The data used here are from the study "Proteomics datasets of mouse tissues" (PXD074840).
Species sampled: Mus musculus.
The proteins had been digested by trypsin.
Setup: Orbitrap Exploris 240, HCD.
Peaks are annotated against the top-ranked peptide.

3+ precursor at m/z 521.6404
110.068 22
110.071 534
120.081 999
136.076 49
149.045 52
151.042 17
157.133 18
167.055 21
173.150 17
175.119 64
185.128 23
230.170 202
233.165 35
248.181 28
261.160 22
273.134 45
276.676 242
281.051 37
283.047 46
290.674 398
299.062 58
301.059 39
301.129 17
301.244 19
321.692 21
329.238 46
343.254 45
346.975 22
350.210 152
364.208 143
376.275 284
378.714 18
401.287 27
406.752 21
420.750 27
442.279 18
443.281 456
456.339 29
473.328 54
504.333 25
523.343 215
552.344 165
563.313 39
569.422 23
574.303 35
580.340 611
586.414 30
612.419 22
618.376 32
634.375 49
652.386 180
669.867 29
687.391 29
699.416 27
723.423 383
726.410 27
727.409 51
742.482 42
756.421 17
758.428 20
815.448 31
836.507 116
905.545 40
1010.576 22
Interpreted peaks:
- 376.275: y1 +K[TMT6plex]
- 523.343: y2 +F
- 652.386: y3 +E
- 723.423: y4 +A
- 836.507: y5 +I
- 329.238: b1 +[TMT6plex]-V
- 443.281: b2 +N
- 580.340: b3 +H
- 290.674: b3²⁺
- 727.409: b4 +F
- 364.208: b4²⁺
- 420.750: b5²⁺ +I
- 634.375: y3-H2O
- 563.313: b3-NH3
- 301.244: a1
- 552.344: a3
- 699.416: a4
- 157.133: IA-CO internal
- 185.128: IA internal
- 233.165: FI-CO internal
- 261.160: FI internal
- 110.071: immonium H
- 120.081: immonium F
- 230.170: tag ion
Best hit: [TMT6plex]-VNHFIAEFK[TMT6plex], almost certain, 99%
Mods: a TMT 6/10/11-plex tag on the N-terminus and a TMT 6/10/11-plex tag on K9
Elemental formula: C69[13C]8H117N15[15N]2O17
Monoisotopic mass: 1561.9022 Da
Intensity explained: 76%
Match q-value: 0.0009
Neutral mass: 1561.899 Da
Residues whose order the peaks leave open: none